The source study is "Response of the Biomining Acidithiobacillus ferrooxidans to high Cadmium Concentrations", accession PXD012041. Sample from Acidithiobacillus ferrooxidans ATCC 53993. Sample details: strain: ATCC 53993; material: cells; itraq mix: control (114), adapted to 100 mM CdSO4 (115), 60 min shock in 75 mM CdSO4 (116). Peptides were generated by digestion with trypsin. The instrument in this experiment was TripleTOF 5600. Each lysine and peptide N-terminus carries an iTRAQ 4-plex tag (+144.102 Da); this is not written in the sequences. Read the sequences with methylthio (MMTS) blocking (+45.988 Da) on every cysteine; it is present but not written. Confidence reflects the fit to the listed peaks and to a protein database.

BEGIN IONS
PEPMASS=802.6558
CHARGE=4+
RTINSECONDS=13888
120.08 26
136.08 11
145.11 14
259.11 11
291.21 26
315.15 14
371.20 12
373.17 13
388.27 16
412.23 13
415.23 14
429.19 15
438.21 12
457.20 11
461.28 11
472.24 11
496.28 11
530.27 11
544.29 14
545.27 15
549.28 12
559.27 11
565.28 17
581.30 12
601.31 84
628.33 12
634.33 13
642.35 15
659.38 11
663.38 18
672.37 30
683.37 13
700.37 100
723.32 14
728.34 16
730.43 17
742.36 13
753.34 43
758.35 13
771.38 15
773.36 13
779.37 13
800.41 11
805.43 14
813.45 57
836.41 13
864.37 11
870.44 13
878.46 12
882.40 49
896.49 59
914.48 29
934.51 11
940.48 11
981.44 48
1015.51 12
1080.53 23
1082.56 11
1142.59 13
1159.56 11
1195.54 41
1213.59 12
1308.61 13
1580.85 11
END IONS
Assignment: VGNEGVITVEEGSGLANELDVVEGMQFDR
ID confidence: strong, 90%
Modified residues: only the fixed ones
Chemical formula: C133[13C]3H219N36[15N]O50S
Theoretical neutral mass: 3206.5523 Da
Share of listed intensity explained: 43%
Cleavages seen: 10 of 28
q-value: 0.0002
Taxon: Acidithiobacillus ferrooxidans
Precursor neutral mass: 3206.594 Da
Residues whose order the peaks leave open: V1-E4, T8-E18, V22-E23, G24-M25, Q26-R29
Explained peaks: b6 at 700.37, b5 at 601.31, b8-H2O at 896.49, b7 at 813.45, y8 at 981.44, y6 at 753.34, y10 at 1195.54, F immonium at 120.08, y9 at 1080.53, y4 at 565.28, tag ion at 145.11, b4 at 544.29, y11 at 1308.61, y7-H2O at 864.37